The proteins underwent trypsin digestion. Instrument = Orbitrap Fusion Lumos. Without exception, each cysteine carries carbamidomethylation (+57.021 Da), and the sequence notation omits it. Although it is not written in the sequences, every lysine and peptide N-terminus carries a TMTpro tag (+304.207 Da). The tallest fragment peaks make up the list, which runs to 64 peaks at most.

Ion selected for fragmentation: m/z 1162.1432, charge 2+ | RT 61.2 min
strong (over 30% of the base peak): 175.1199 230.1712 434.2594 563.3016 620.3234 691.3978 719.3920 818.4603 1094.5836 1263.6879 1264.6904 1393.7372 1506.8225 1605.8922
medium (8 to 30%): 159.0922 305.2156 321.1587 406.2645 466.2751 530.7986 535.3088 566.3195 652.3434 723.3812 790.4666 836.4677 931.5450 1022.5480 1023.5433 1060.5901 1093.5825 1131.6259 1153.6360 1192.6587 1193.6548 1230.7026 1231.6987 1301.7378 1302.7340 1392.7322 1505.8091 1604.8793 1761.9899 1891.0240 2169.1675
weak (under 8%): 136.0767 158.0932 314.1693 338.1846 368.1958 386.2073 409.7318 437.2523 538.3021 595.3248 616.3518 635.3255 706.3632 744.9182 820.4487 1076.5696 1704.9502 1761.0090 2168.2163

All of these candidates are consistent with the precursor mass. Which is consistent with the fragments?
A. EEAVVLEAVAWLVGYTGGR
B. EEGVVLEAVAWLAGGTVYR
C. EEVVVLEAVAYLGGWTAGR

The answer is B. Matched b and y ions by option: 3 for A, 25 for B and 4 for C.

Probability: 0.99
Peak assignments: 175.12: y1+ +R, 338.18: y2+ +Y, 437.25: y3+ +V, 538.30: y4+ +T, 595.32: y5+ +G, 652.34: y6+ +G, 723.38: y7+ +A, 836.47: y8+ +L, 1022.55: y9+ +W, 1093.58: y10+ +A, 1192.66: y11+ +V, 1263.69: y12+ +A, 1392.73: y13+ +E, 1505.81: y14+ +L, 1604.88: y15+ +V, 434.26: b1+ +E, 563.30: b2+ +E, 620.32: b3+ +G, 719.39: b4+ +V, 818.46: b5+ +V, 931.55: b6+ +L, 1060.59: b7+ +E, 1131.63: b8+ +A, 1230.70: b9+ +V, 1301.74: b10+ +A, 158.09: y1-NH3+, 321.16: y2-NH3+, 406.26: a1+, 535.31: a2+, 691.40: a4+, 790.47: a5+, 1153.64: parent-NH3++, 136.08: imm Y, 159.09: imm W, 305.22: intact tag, 1094.58: y10+ isotope, 1193.65: y11+ isotope, 1231.70: b9+ isotope, 1264.69: y12+ isotope, 1302.73: b10+ isotope